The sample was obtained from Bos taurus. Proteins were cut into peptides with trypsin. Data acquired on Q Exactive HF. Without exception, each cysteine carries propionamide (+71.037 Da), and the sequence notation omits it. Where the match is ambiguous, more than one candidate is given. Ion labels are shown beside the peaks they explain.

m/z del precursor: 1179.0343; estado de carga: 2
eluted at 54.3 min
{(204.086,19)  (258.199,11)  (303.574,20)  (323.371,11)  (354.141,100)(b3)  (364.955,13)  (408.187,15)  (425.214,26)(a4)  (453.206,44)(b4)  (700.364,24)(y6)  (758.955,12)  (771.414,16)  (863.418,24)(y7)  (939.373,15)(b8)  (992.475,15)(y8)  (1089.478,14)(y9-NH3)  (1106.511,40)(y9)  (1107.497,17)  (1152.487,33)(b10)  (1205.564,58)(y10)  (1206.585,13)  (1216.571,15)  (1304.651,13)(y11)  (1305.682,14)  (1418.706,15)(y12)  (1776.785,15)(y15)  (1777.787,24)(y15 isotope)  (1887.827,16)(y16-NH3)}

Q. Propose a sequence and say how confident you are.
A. [Gln->pyro-Glu]-QNQVQDNENVVNEYSSHLEK
Assignment confidence: 99%

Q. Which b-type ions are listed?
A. b3, b4, b8 and b10.